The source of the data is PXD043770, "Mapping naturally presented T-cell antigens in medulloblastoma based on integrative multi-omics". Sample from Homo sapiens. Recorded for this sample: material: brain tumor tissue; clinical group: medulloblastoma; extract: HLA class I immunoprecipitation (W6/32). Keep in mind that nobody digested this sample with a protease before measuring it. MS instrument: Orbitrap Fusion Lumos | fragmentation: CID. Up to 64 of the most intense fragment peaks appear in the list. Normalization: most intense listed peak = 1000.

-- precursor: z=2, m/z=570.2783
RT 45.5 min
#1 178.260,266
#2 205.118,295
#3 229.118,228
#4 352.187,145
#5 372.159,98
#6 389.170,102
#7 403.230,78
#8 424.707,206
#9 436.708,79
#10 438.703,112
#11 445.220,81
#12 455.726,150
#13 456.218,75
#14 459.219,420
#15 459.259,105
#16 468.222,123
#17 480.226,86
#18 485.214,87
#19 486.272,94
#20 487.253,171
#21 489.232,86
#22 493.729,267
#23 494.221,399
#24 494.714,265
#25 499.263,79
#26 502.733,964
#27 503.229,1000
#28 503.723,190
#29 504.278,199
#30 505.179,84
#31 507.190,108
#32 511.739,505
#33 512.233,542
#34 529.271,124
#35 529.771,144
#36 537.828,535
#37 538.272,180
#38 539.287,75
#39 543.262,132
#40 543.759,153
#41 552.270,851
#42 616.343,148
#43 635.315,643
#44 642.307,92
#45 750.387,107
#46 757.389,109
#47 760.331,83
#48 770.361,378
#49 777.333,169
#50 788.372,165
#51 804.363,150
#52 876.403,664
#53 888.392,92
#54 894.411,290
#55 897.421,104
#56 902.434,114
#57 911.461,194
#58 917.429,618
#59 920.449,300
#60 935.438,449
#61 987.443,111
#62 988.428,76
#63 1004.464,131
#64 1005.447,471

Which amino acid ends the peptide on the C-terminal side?
It is valine (V).

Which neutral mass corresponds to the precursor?
In daltons, 1138.542, from (m/z − 1.00728) × 2.

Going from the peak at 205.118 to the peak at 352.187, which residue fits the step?
The two peaks differ by 147.069; this matches phenylalanine (F), residue mass 147.068.

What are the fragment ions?
| m/z | ion |
|---|---|
| 503.229 | b8-17^2+ |
| 502.733 | b8-18^2+ |
| 917.429 | b7-18 |
| 511.739 | b8^2+ |
| 1005.447 | b8-17 |
| 935.438 | b7 |
| 459.219 | b7-18^2+ |
| 770.361 | b6-18 |
| 205.118 | y2 |
| 788.372 | b6 |
| 352.187 | y3 |
| 1004.464 | b8-18 |
| 468.222 | b7^2+ |
| 750.387 | y6 |
| 897.421 | y7 |
| 372.159 | b3-18 |
| 642.307 | b5-18 |

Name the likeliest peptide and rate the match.
EIM(+15.99)RNQFSV, 0.99

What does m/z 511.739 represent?
m/z 511.739 represents b8^2+, namely the first 8 residues (EIMRNQFS), charge 2+.

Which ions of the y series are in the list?
y2, y3, y6 and y7.

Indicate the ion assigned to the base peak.
You are looking at b8-17^2+ at m/z 503.229, which corresponds to the first 8 residues (EIMRNQFS), charge 2+ after loss of ammonia.

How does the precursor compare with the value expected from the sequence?
Against the calculated m/z of 570.2793, the error is -1.8 ppm.